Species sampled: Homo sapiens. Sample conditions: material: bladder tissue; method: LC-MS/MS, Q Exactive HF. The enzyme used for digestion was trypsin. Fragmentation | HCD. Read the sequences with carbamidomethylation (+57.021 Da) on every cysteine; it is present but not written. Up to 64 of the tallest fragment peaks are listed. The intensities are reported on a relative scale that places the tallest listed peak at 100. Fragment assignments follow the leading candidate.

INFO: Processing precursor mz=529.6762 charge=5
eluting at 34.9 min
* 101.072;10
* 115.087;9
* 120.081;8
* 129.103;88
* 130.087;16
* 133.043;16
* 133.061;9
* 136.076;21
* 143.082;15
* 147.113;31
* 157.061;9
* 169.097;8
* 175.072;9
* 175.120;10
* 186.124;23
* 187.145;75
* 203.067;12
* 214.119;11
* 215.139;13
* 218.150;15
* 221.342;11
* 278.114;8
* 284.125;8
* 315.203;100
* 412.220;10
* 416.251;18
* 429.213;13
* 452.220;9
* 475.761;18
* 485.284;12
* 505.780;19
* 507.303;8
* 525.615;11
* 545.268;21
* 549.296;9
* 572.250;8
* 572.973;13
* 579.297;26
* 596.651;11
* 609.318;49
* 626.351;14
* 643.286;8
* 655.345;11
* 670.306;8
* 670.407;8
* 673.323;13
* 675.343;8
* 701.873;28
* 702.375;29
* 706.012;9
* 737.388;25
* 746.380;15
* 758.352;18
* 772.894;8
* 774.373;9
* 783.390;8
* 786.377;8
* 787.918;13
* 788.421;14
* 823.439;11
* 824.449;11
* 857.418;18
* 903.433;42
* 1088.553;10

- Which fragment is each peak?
  147.11: y1+ +K, 218.15: y2+ +A, 315.20: y3+ +P, 655.35: y7+, 609.32: y12++, 701.87: y14++ +GK, 737.39: y15++ +A, 787.92: y16++ +T, 525.62: y16+++, 823.44: y17++ +A, 549.30: y17+++, 572.97: y18+++ +A, 596.65: y19+++ +A, 215.14: b2+ +TL, 626.35: b6+, 786.38: b7+ +C, 857.42: b8+ +A, 429.21: b8++, 129.10: y1-H2O+, 130.09: y1-NH3+, 412.22: y4-H2O+, 187.15: a2+, 115.09: AA-CO internal, 143.08: AA internal, 169.10: PA internal, 186.12: KG internal, 214.12: AAA internal, 284.13: GPE internal, 133.04: Imm-C(cam), 702.38: y14++ isotope, 788.42: y16++ isotope

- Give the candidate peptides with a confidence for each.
  TLKGPECAAAATAGKPPRPDGPADPAK
Confidence in the match: firm
Other possibilities: none

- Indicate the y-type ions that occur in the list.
  y1, y2, y3, y7, y12, y14, y15, y16, y17, y18 and y19.